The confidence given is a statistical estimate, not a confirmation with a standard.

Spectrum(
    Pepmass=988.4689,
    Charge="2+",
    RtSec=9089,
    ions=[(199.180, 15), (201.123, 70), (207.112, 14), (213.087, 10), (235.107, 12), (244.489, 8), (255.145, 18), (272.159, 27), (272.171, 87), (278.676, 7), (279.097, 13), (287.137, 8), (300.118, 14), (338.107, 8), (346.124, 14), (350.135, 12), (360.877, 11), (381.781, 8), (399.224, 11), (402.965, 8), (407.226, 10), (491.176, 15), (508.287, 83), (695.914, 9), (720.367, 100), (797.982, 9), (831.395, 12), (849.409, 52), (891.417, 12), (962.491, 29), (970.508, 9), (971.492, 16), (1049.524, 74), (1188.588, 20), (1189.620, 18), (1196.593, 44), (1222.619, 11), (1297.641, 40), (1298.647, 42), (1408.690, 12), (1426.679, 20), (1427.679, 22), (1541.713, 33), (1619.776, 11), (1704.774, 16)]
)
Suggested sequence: SLAYDETFSIEPDSVFR (99%)
Elemental formula: C89H130N20O31
Calculated monoisotopic mass: 1974.9211 Da
Error: +1.1 ppm
Protein match: Pyruvate flavodoxin/ferrodoxin oxidoreductase (nifJ, Q8KC02)
Position in protein: 408-424
Organism: Chlorobaculum tepidum
Fragment annotation: y4 = 508.287; y6 = 720.367; y7 = 849.409; y8 = 962.491; y9 = 1049.524; y10 = 1196.593; y11 = 1297.641; y12 = 1426.679; y13 = 1541.713; y14 = 1704.774; b2 = 201.123; b3 = 272.159; y7-H2O = 831.395; internal AY-CO = 207.112; internal PD = 213.087; internal AY = 235.107; internal YD = 279.097; internal PDS = 300.118; internal DET = 346.124; internal AYD = 350.135; y11 M+1 = 1298.647; y12 M+1 = 1427.679

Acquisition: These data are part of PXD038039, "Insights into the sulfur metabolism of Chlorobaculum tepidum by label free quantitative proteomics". The sample was taken from Chlorobaculum tepidum TLS. Recorded for this sample: material: whole cell lysate; time: 20 hours post incubation. Protease: trypsin. For these spectra the fragmentation method was HCD.